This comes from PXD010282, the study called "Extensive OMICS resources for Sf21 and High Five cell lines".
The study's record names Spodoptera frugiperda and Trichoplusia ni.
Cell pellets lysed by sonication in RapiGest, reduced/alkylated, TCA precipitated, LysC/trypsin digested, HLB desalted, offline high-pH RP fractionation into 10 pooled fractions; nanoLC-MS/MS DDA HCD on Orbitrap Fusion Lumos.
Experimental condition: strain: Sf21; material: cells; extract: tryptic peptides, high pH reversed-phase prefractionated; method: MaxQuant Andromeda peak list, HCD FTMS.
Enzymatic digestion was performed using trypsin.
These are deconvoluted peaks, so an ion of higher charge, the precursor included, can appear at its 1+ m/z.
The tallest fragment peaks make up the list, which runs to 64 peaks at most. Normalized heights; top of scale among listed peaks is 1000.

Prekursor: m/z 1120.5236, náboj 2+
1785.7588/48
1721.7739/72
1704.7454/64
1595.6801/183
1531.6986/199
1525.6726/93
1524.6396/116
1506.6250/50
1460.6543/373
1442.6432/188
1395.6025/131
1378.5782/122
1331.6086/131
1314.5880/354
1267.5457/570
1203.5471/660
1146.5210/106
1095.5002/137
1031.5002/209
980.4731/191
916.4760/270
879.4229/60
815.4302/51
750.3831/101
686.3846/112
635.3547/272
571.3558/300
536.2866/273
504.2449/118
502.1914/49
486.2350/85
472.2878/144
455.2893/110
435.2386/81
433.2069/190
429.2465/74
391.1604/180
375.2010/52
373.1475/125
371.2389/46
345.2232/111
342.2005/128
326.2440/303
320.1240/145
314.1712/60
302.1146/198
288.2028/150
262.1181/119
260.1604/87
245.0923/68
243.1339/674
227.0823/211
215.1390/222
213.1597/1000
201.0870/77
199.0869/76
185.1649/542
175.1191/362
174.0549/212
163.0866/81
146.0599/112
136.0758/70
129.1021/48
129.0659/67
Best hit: LVLEW[+3.9949]AEQGDDTEDVTM[+15.9949]LR (very likely)
Chemical formula: C94H150N24O37S
Monoisotopic mass: 2239.0314 Da
Error: +0.5 ppm
Intensity explained: 80%
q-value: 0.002
Matched peaks:
1785.7588/48 = y15
1721.7739/72 = ?
1704.7454/64 = b15
1595.6801/183 = y14
1531.6986/199 = ?
1525.6726/93 = ?
1524.6396/116 = y13
1506.6250/50 = y13-H2O
1460.6543/373 = y13-CH4SO
1442.6432/188 = ?
1395.6025/131 = y12
1378.5782/122 = y12-NH3
1331.6086/131 = y12-CH4SO
1314.5880/354 = ?
1267.5457/570 = y11
1203.5471/660 = y11-CH4SO
1146.5210/106 = y10-CH4SO
1095.5002/137 = y9
1031.5002/209 = y9-CH4SO
980.4731/191 = y8
916.4760/270 = y8-CH4SO
879.4229/60 = y7
815.4302/51 = y7-CH4SO
750.3831/101 = y6
686.3846/112 = y6-CH4SO
635.3547/272 = y5
571.3558/300 = y5-CH4SO
536.2866/273 = y4
504.2449/118 = int. LEW[+3.9949]A
502.1914/49 = ?
486.2350/85 = ?
472.2878/144 = y4-CH4SO
455.2893/110 = b4
435.2386/81 = y3
433.2069/190 = int. LEW[+3.9949]
429.2465/74 = ?
391.1604/180 = int. EW[+3.9949]A
375.2010/52 = ?
373.1475/125 = int. EW[+3.9949]A-H2O
371.2389/46 = y3-CH4SO
345.2232/111 = ?
342.2005/128 = int. VLE
326.2440/303 = b3
320.1240/145 = int. EW[+3.9949]
314.1712/60 = ?
302.1146/198 = int. EW[+3.9949]-H2O
288.2028/150 = y2
262.1181/119 = int. W[+3.9949]A
260.1604/87 = ?
245.0923/68 = ?
243.1339/674 = int. LE
227.0823/211 = ?
215.1390/222 = int. LE-CO
213.1597/1000 = b2
201.0870/77 = int. AE
199.0869/76 = ?
185.1649/542 = a2
175.1191/362 = y1
174.0549/212 = ?
163.0866/81 = ?
146.0599/112 = ?
136.0758/70 = ?
129.1021/48 = ?
129.0659/67 = ?